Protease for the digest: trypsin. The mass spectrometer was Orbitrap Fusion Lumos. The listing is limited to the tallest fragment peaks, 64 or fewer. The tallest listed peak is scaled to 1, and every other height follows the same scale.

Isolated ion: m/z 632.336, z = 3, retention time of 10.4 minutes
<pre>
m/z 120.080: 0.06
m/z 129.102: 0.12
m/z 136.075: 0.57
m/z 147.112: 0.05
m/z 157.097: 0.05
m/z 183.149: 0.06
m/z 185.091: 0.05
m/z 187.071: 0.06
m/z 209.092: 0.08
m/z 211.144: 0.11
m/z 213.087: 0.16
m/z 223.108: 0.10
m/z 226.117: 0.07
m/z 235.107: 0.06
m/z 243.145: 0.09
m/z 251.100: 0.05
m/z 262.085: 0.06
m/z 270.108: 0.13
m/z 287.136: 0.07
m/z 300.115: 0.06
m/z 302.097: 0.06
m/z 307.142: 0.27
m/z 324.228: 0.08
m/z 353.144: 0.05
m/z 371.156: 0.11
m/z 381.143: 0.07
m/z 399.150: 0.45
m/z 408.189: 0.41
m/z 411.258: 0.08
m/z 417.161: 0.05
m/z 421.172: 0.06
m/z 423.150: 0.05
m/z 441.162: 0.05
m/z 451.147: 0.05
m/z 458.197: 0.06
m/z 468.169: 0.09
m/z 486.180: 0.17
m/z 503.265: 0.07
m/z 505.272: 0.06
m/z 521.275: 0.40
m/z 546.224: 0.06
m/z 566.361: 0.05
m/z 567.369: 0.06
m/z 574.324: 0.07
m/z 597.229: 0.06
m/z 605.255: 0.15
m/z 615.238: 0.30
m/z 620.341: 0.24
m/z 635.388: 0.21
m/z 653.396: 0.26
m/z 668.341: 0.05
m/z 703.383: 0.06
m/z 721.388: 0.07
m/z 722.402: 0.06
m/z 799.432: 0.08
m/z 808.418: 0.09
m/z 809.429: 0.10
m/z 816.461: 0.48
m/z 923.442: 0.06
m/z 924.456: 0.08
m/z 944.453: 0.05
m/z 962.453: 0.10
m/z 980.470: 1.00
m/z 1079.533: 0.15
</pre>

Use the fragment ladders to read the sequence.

The precursor has m/z 632.336 and charge 3+, which gives a neutral mass of 1893.986 Da.

From the C-terminus, the y series, with water plus one proton (19.018) as its origin:
y1 147.112: +128.094 = K
y2 307.142: +160.030 = C(+57.02)
y3 408.189: +101.047 = T
y4 521.275: +113.086 = L/I
y5 620.341: +99.066 = V
y6 721.388: +101.047 = T
y7 808.418: +87.030 = S
y8 923.442: +115.024 = D
y9 980.470: +57.028 = G
y10 1079.533: +99.063 = V
Last y -> MH+ (whole peptide): 815.46 = residues left unassigned

b series, read from the N-terminus, beginning at a proton (1.007):
b2 243.145: +242.138 = a gap (could be E + L/I, or K + N, in either order)
b? 566.361: +323.216 = residues left unassigned
b? 653.396: +87.035 = S
b? 816.461: +163.065 = Y

Result: [gap 242.138][gap 323.216]SYVGDSTVLTC(+57.02)K, incomplete where a mass is shown. Any L could be I.

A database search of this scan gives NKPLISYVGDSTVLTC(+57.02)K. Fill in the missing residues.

- NK: calculated 242.138, observed 242.138
- PLI: calculated 323.221, observed 323.216
Calculated mass 1893.987 Da; observed 1893.986 Da.

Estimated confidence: firm
Annotated peaks: 147.112 -> y1 | 307.142 -> y2 | 408.189 -> y3 | 521.275 -> y4 | 620.341 -> y5 | 721.388 -> y6 | 808.418 -> y7 | 923.442 -> y8 | 980.470 -> y9 | 1079.533 -> y10 | 243.145 -> b2 | 566.361 -> b5 | 653.396 -> b6 | 816.461 -> b7 | 129.102 -> y1-H2O | 503.265 -> y4-H2O | 703.383 -> y6-H2O | 962.453 -> y9-H2O | 226.117 -> b2-NH3 | 635.388 -> b6-H2O | 799.432 -> b7-NH3 | 157.097 -> int VG | 183.149 -> int PL-CO | 211.144 -> int PL | 223.108 -> int SY-CO | 251.100 -> int SY | 262.085 -> int TC(+57.02) | 324.228 -> int PLI | 411.258 -> int PLIS | 574.324 -> int PLISY | 136.075 -> immonium Y